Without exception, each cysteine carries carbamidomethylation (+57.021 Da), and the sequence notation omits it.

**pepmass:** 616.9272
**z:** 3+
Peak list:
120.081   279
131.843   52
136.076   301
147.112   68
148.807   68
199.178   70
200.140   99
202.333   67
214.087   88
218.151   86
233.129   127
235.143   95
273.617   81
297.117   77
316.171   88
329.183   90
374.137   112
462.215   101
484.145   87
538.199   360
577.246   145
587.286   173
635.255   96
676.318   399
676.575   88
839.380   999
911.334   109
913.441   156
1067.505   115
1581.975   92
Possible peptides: {"FM[+15.9949]QDPM[+15.9949]EVYVDDEAK": "99%"}
Monoisotopic mass: 1847.7594 Da; Cleavages seen: 10 of 14; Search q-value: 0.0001; From protein: RNA helicase (LOC118274820, A0A2H1VKS8); Position in protein: 240-254; Organism: Spodoptera frugiperda
Fragment ions: 839.380 y7 | 676.318 y6 | 538.199 b4 | 136.076 immonium Y | 120.081 immonium F | 577.246 y5 | 1067.505 y9 | 374.137 int PM[+15.9949]E | 911.334 b7 | 462.215 y4 | 200.140 y2-H2O | 635.255 b5 | 329.183 y3-H2O | 218.151 y2 | 147.112 y1

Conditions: The study's record names Spodoptera frugiperda and Trichoplusia ni. Recorded for this sample: strain: High Five; material: cells; extract: tryptic peptides, high pH reversed-phase prefractionated; method: MaxQuant Andromeda peak list, HCD FTMS. The enzyme used for digestion was trypsin. Peaks come from MaxQuant's processed lists, in which most multiply charged fragments are given as 1+.